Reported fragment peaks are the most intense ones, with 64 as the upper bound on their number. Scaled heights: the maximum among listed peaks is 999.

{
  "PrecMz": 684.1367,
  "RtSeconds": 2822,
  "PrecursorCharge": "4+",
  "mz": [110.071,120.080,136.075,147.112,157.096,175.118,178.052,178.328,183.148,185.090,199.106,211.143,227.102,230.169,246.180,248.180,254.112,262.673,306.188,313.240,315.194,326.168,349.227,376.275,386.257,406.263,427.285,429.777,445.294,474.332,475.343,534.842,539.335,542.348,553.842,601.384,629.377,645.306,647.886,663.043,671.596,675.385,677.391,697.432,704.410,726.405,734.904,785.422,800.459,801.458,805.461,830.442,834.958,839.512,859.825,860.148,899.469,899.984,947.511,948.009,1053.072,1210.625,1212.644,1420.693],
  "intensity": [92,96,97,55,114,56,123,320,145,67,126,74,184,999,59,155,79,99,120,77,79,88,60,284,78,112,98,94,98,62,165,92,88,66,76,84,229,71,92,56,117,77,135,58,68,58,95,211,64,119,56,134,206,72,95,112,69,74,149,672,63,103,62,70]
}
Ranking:
#1 SPSK[+229.1629]PLPEVTDEYK[+229.1629]NDVK[+229.1629] (prob. 99%)
Mods: a TMT 6/10/11-plex tag on K4, a TMT 6/10/11-plex tag on K14 and a TMT 6/10/11-plex tag on K18
Formula: C114[13C]12H204N25[15N]3O38
Calculated mass: 2732.5205 Da
Mass error: -1.0 ppm
Explained intensity: 50%
Cleavages seen: 11 of 17
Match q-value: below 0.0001
From protein: Lupus La protein (SSB, P05455)
Fragment assignments: 136.075 -> imm Y; 157.096 -> a2; 185.090 -> b2; 230.169 -> whole tag; 254.112 -> b3-H2O; 306.188 -> b4-H2O 2+; 315.194 -> b4 2+; 326.168 -> int. PEV; 376.275 -> y1; 475.343 -> y2; 542.348 -> int. PSK[+229.1629]; 601.384 -> a4; 629.377 -> b4; 677.391 -> y7 2+; 704.410 -> y4; 734.904 -> y8 2+; 785.422 -> y9 2+; 834.958 -> y10 2+; 839.512 -> b6; 899.469 -> y11 2+; 948.009 -> y12 2+; 1053.072 -> y14 2+

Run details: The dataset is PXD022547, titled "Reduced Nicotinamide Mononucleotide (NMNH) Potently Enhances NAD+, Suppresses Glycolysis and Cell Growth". The biological source of the sample is Homo sapiens. Proteins extracted in 8 M urea, reduced, alkylated, trypsin digested 14 h, TMT sixplex labelled, pooled, desalted, HPLC fractionated; nano-LC-MS/MS on Orbitrap Fusion Lumos in data-dependent acquisition. Conditions of this sample: material: cultured cells. The digesting enzyme was trypsin. The instrument in this experiment was Orbitrap Fusion Lumos; ions were fragmented by HCD.